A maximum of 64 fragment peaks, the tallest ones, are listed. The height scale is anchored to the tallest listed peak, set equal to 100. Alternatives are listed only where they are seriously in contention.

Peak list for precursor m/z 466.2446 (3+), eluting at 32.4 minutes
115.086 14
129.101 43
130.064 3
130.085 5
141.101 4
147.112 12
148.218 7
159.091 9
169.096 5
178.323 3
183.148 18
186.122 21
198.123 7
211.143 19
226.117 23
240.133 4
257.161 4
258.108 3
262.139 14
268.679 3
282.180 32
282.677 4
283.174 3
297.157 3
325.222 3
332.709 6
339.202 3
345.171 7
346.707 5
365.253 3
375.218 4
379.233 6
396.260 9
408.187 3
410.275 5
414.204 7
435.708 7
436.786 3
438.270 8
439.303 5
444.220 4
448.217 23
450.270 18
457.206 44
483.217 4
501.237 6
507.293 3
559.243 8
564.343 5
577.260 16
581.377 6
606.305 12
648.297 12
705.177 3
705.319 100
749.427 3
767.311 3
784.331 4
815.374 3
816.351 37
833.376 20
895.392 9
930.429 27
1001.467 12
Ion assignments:
147.112	y1 +K
262.139	y2 +D
448.217	y3 +W
577.260	y4 +E
648.297	y5 +A
705.319	y6 +G
833.376	y7 +Q
930.429	y8 +P
1001.467	y9 +A
501.237	y9++
606.305	y11++ +PL
186.122	b2 +GK
283.174	b3 +P
396.260	b4 +L
564.343	b6 +AP
282.677	b6++
346.707	b7++ +Q
749.427	b8 +G
375.218	b8++
129.101	y1-H2O
130.085	y1-NH3
816.351	y7-NH3
408.187	y7-H2O++
457.206	y8-NH3++
169.096	b2-NH3
379.233	b4-NH3
450.270	b5-NH3
183.148	internal PL-CO
198.123	internal PQ-CO
211.143	internal PL
226.117	internal PQ
258.108	internal GAE
282.180	internal PLA
297.157	internal APQ
410.275	internal KPLA
483.217	internal PQGAE
507.293	internal PLAPQ
159.091	imm. W
Assignment: GKPLAPQGAEWDK (almost certain, 99%)
Elemental formula: C63H97N17O19 | Calculated monoisotopic mass: 1395.7147 Da | Matched intensity: 82% | Backbone bonds with an ion: 11 of 12 | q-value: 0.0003 | Observed mass: 1395.712 Da | Order taken from the database: G1-K2

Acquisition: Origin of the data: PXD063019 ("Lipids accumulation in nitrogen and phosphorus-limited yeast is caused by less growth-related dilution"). Species listed for the study: Yarrowia lipolytica and Rhodotorula toruloides. Recorded for this sample: strain: IFO0880; material: cells; method: label-free data-dependent acquisition, Orbitrap Fusion Lumos. Proteins were digested with trypsin. The spectra were recorded with HCD fragmentation.